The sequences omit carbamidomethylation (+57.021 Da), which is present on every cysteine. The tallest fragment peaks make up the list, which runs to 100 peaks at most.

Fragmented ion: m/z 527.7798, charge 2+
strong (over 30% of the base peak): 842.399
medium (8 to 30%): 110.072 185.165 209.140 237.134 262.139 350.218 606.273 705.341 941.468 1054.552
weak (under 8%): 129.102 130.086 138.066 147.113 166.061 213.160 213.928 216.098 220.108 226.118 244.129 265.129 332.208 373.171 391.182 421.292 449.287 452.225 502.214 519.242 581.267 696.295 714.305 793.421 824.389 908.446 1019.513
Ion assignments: y1 +K at 147.113 | y2 +D at 262.139 | y3 +E at 391.182 | y4 +Q at 519.242 | y5 +S at 606.273 | y6 +V at 705.341 | y7 +H at 842.399 | y8 +V at 941.468 | b2 +LV at 213.160 | b3 +H at 350.218 | b4 +V at 449.287 | b7 +SQE at 793.421 | b8 +D at 908.446 | y1-H2O at 129.102 | y1-NH3 at 130.086 | y2-H2O at 244.129 | y3-H2O at 373.171 | y4-NH3 at 502.214 | y7-H2O at 824.389 | b3-H2O at 332.208 | a2 at 185.165 | a4 at 421.292 | precursor at 1054.552 | int VH-CO at 209.140 | int SQ at 216.098 | int VH at 237.134 | int HVSQ at 452.225 | immonium H at 110.072
Proposed peptide: LVHVSQEDK
Estimated probability: 0.99
Theoretical neutral mass: 1053.5455 Da; Bond coverage: 8 of 8; Organism: Homo sapiens; Neutral mass: 1053.545 Da; Termini: one end was not made by the enzyme; Residues whose order the peaks leave open: none

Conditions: Source species: Homo sapiens. The digestion used trypsin. Measurements were performed with Q Exactive HF as the instrument. Fragment peaks have been charge-reduced to 1+ wherever their charge could be determined.